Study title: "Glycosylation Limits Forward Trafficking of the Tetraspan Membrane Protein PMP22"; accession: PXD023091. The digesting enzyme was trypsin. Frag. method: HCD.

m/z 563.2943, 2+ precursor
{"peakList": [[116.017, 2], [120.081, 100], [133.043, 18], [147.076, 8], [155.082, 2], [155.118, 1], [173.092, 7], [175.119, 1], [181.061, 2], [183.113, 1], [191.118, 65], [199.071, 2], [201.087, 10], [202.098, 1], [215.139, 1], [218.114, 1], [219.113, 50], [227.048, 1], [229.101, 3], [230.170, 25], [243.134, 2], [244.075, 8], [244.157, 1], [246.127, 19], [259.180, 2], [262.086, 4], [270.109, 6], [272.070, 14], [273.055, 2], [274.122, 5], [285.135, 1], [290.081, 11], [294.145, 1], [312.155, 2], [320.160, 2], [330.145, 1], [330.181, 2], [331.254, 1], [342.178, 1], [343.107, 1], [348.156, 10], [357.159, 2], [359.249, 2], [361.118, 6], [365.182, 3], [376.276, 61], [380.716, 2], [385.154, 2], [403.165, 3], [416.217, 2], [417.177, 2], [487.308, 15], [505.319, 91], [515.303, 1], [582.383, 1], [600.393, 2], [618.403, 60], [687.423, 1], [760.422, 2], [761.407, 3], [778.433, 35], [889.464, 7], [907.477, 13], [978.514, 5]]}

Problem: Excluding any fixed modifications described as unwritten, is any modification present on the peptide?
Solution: Yes, record carbamidomethylation on C4 and a TMT 6/10/11-plex tag on K7.

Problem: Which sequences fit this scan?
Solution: FAEC[Carbamidomethyl]LEK[TMT6plex], near certain

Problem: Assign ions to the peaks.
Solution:
- 120.081: imm F
- 505.319: y(2)
- 191.118: a(2)
- 376.276: y(1)
- 618.403: y(3)
- 219.113: b(2)
- 778.433: y(4)
- 230.170: tag ion
- 246.127: int(C[Carbamidomethyl]L-CO)
- 133.043: imm C(cam)
- 487.308: y(2)-H2O
- 272.070: int(EC[Carbamidomethyl]-H2O)
- 907.477: y(5)
- 290.081: int(EC[Carbamidomethyl])
- 201.087: int(AE)
- 348.156: b(3)
- 173.092: int(AE-CO)
- 889.464: y(5)-H2O
- 361.118: int(AEC[Carbamidomethyl])
- 274.122: int(C[Carbamidomethyl]L)
- 978.514: y(6)
- 262.086: int(EC[Carbamidomethyl]-CO)
- 761.407: y(4)-NH3
- 403.165: int(EC[Carbamidomethyl]L)
- 380.716: y(4)-H2O++
- 385.154: int(EC[Carbamidomethyl]L-H2O)
- 760.422: y(4)-H2O
- 320.160: a(3)
- 243.134: int(LE)
- 600.393: y(3)-H2O
- 359.249: y(1)-NH3
- 215.139: int(LE-CO)
- 343.107: int(AEC[Carbamidomethyl]-H2O)
- 330.145: b(3)-H2O

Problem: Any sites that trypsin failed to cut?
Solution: There are none.

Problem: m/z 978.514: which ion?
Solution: At m/z 978.514 the ion is y(6), which denotes the last 6 residues (AECLEK), charge 1+.

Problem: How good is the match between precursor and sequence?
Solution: m/z calculated: 563.2942. Resulting error: +0.1 ppm.